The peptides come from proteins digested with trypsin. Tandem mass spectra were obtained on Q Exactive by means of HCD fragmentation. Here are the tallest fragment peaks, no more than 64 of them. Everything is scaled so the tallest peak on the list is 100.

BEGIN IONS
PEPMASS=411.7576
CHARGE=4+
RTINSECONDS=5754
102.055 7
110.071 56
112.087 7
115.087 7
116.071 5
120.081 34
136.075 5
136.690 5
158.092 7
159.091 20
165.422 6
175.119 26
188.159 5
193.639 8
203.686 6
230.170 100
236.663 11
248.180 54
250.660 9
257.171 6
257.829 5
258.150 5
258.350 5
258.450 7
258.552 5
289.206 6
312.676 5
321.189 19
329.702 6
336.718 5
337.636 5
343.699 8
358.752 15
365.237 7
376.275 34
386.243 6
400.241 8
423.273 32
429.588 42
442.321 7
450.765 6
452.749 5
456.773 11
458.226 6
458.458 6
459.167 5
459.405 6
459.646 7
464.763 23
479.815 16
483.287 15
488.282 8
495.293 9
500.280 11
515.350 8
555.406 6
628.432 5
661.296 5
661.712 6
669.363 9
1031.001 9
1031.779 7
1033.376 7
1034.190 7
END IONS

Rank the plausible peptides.
[+229.1629]-RNWIEALRK[+229.1629] (0.99)

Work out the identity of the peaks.
imm. E: 102.06
imm. R-NH3: 112.09
imm. W: 159.09
b1^2: 193.64
whole tag: 230.17
b2^2: 250.66
b3^2: 343.70
y4^2: 358.75
y1: 376.28
b4^2: 400.24
y5^2: 423.27
b5^2: 464.76
y6^2: 479.82
b2-NH3: 483.29
b6^2: 500.28
y2-NH3: 515.35
y3-NH3: 628.43
b3-NH3: 669.36

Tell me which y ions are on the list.
y1, y4, y5 and y6.

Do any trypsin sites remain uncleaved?
After R1 and R8; 2 in total.

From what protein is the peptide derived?
TRIO and F-actin-binding protein (Triobp, Q99KW3), residues 1525 to 1533.